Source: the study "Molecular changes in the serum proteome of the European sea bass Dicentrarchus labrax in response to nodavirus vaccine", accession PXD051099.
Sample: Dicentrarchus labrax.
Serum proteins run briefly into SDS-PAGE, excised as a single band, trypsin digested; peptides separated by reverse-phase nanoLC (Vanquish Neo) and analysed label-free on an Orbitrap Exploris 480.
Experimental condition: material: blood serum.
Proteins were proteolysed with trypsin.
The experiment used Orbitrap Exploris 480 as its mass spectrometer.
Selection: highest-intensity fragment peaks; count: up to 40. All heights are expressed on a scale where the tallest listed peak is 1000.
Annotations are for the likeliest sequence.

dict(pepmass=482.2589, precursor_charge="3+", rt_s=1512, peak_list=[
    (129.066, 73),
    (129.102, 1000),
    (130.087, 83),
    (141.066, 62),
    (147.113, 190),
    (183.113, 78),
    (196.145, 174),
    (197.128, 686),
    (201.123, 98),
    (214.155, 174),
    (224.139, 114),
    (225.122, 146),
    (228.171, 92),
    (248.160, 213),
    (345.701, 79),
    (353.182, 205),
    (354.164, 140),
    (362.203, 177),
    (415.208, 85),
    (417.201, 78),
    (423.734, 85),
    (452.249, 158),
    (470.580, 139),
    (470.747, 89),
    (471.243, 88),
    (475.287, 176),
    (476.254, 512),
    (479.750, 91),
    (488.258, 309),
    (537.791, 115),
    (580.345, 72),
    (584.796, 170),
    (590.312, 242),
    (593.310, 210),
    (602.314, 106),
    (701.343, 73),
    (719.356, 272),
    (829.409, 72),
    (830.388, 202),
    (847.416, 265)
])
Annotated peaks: 147.113 y1, 248.160 y2, 362.203 y3, 475.287 y4, 590.312 y5, 719.356 y6, 847.416 y7, 488.258 y8(2+), 537.791 y9(2+), 602.314 y10(2+), 129.102 y1-18, 130.087 y1-17, 701.343 y6-18, 829.409 y7-18, 830.388 y7-17, 415.208 y7-18(2+), 479.750 y8-17(2+), 593.310 y10-18(2+), 224.139 b2-18, 225.122 b2-17, 353.182 b3-18, 354.164 b3-17, 452.249 b4-18, 580.345 b5-18, 214.155 a2, 476.254 p-18(3+), 228.171 int VK
Putative peptide: QLEVKQEDLNTK [very strong, 99%]
PTMs: none
Elemental formula: C61H105N17O23
Share of listed intensity explained: 74%
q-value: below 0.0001
Protein: B30.2/SPRY domain-containing protein (si:ch211-14a17.10, A0A8P4GA14)
Species: Dicentrarchus labrax
Residues the ladder does not order: Q1-L2